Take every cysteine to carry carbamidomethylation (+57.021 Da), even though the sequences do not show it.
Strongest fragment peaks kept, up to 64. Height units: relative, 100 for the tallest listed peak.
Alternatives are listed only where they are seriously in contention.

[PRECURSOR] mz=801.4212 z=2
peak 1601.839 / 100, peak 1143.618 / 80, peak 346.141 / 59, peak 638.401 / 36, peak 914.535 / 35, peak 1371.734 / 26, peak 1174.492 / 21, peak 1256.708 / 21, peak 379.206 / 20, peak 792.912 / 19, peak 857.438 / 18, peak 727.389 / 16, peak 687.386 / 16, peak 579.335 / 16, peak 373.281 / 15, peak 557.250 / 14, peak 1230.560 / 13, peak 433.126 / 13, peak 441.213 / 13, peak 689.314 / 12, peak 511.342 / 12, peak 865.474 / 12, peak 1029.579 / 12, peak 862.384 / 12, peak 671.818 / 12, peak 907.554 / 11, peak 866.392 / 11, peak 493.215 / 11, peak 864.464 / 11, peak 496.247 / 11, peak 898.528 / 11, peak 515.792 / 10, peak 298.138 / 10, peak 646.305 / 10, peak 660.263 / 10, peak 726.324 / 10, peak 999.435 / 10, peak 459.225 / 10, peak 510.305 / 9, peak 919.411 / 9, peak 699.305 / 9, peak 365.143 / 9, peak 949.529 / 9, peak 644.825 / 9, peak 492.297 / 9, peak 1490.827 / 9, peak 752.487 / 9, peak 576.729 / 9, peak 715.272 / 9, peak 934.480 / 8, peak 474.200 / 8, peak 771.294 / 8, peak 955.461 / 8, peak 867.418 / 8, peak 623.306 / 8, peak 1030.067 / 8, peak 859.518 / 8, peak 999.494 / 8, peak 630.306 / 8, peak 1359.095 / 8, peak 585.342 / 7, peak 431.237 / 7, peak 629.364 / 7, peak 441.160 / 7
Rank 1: MVDLNDYLQHILK
Assignment confidence: near certain
PTMs: none; Chemical formula: C72H116N18O21S; Precursor error: -0.3 ppm; Explained intensity: 49%; Backbone bonds with an ion: 8 of 12; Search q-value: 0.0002; Organism: Homo sapiens; Observed mass: 1600.828 Da; Cleavage: one end was not made by the enzyme; Order taken from the database: M1-V2, Y7-L8, Q9-H10, L12-K13
Labelled peaks: {"1601.839": "p", "1143.618": "y9", "346.141": "b3", "638.401": "y5", "914.535": "y7", "1371.734": "y11", "1256.708": "y10", "379.206": "LQH internal", "792.912": "p-NH3²⁺", "727.389": "y12-NH3²⁺", "373.281": "y3", "441.213": "b4-H2O", "1029.579": "y8", "671.818": "b11²⁺", "459.225": "b4"}

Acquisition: This one is from Homo sapiens. Tissue ground in liquid nitrogen, lysed in Triton X-100 buffer with protease inhibitors, acetone precipitated, trypsin digested, reduced and alkylated, desalted on Strata X SPE; Khib peptide enrichment for the modification analysis; timsTOF Pro LC-MS/MS. The proteins underwent trypsin digestion. Tandem mass spectra were obtained on timsTOF Pro. These are deconvoluted peaks, so an ion of higher charge, the precursor included, can appear at its 1+ m/z.